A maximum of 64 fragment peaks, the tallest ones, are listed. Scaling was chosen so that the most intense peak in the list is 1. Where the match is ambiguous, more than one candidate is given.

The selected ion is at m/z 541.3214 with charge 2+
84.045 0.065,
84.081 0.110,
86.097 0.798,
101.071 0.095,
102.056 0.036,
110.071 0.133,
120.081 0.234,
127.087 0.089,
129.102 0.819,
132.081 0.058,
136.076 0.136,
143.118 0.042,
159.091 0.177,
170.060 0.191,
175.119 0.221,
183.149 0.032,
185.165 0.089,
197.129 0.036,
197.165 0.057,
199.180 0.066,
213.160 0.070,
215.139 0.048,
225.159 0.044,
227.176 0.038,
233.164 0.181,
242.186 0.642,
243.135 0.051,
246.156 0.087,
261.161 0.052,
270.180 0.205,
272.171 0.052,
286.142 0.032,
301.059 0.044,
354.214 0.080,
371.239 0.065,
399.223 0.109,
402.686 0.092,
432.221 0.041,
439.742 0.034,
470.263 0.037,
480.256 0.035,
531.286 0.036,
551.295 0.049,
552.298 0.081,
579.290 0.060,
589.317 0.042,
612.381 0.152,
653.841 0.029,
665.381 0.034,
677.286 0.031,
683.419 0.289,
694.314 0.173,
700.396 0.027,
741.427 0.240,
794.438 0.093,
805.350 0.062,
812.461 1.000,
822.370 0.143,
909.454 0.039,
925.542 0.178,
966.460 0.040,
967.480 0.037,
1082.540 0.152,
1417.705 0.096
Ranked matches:
1. (cam)-VIEAAGLPVR	moderate
Annotated peaks:
y8: 812.46
a1: 129.10
imm. L/I: 86.10
a2: 242.19
y7: 683.42
y1: 175.12
b2: 270.18
y9: 925.54
y6: 612.38
b3: 399.22
y3-NH3: 354.21
y3: 371.24
imm. E-H2O: 84.05
internal IE: 243.14
internal IE-CO: 215.14
b4: 470.26
imm. E: 102.06
internal PV: 197.13

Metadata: The sample originates from Pseudomonas aeruginosa BWHPSA046. Conditions of this sample: strain: PAO1; material: total cell lysate; extract: streptavidin enrichment of desthiobiotin-clicked proteins. The proteins had been digested by trypsin. Source instrument: Q Exactive Plus. Fragment peaks have been charge-reduced to 1+ wherever their charge could be determined.